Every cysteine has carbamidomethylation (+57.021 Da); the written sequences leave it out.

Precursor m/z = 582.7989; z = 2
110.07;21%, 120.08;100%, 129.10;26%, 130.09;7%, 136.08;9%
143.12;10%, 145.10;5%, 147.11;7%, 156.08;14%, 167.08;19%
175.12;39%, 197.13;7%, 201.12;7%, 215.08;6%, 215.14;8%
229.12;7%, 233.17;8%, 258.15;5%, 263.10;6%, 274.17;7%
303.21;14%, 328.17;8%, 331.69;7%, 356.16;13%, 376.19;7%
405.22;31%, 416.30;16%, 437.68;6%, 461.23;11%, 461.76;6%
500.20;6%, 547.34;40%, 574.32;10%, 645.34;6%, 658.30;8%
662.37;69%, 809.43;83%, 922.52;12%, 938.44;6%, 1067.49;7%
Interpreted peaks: imm(F) (120.08); y1 (175.12); a2 (215.08); internal FD (263.10); y4++ (274.17); y2 (303.21); a3 (328.17); y5++ (331.69); b3 (356.16); internal IFD (376.19); y6++ (405.22); y3 (416.30); y7++ (461.76); y4 (547.34); y5-NH3 (645.34); y5 (662.37); y6 (809.43); y7 (922.52)
Possible identities:
* (-17.03)-QMIFDMLKR [high, 99%]
Mods: cyclisation to pyroglutamate on the N-terminus; Molecular formula: C52H85N13O13S2; Theoretical neutral mass: 1163.5831 Da; Error: +0.1 ppm; Share of listed intensity explained: 69%; Bonds covered: 7 of 8

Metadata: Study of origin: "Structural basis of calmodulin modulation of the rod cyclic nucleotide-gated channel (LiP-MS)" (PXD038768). Sample species: Bos taurus. The sample: material: rod outer segment membranes. Proteins were digested with trypsin. MS2 spectra: HCD, acquired on Orbitrap Exploris 480.